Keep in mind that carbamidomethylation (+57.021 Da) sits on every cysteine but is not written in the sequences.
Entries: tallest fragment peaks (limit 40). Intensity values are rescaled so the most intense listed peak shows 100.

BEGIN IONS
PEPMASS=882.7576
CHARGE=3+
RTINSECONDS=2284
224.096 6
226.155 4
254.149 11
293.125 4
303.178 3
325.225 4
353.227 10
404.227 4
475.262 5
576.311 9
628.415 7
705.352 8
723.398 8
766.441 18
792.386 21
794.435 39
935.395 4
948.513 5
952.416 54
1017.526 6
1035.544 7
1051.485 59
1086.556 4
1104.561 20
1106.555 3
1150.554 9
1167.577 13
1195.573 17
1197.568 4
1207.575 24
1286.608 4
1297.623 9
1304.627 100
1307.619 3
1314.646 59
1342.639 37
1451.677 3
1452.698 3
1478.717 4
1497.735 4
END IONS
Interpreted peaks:
  303.178 y3
  404.227 y4
  475.262 y5
  576.311 y6
  705.352 y7
  792.386 y8
  952.416 y9
  1051.485 y10
  1150.554 y11
  1207.575 y12
  1304.627 y13
  353.227 b3
  723.398 b6
  794.435 b7
  948.513 b9
  1035.544 b10
  1195.573 b11
  1342.639 b12
  935.395 y9-NH3
  1286.608 y13-H2O
  1017.526 b10-H2O
  1478.717 b14-H2O
  766.441 a7
  1167.577 a11
  1314.646 a12
  254.149 int(PGV)
Match: RPVPLCAPGSCFPGVVCSETATGAR, 0.99
Mods: only the fixed ones
Theoretical neutral mass: 2645.2512 Da
Error: -0.1 ppm
Share of listed intensity explained: 88%
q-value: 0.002
Measured neutral mass: 2645.251 Da
Peptide ends: one end was not made by the enzyme

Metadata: organism=Mus musculus. Sample details: strain: C57BL/6; material: knee joint cartilage; health: osteoarthritis (anterior cruciate ligament transection). Proteins were cut into peptides with trypsin. Tandem mass spectra were obtained on Q Exactive HF.